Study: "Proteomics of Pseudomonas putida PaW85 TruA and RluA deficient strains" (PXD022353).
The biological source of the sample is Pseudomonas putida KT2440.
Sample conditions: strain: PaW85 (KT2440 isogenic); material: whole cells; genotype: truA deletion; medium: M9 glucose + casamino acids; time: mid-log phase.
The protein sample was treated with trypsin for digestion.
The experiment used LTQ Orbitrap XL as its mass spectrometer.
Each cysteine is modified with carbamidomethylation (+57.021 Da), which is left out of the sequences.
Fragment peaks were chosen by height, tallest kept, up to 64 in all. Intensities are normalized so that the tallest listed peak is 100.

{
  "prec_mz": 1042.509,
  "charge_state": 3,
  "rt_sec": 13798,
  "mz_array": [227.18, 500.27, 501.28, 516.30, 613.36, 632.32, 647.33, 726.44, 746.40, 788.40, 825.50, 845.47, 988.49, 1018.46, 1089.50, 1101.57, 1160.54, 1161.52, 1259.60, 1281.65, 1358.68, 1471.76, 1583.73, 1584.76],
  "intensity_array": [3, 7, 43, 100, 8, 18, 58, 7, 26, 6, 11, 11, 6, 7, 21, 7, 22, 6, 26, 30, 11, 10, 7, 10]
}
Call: LILSDSNSSALLQEAGNDDSSYVVMPMRL
Match probability: 90%
Other contenders: none in contention
Molecular formula: C132H217N35O48S2
Calculated monoisotopic mass: 3124.5057 Da
Matched intensity: 50%
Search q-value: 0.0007
From protein: Beta sliding clamp (dnaN, P0A120)
Location: 339-367
Taxon: Pseudomonas putida
Precursor neutral mass: 3124.505 Da
Matched peaks:
m/z 227.18: b2
m/z 516.30: y4
m/z 647.33: y5
m/z 746.40: y6
m/z 845.47: y7
m/z 988.49: b10
m/z 1101.57: b11
m/z 1471.76: b14
m/z 1583.73: y14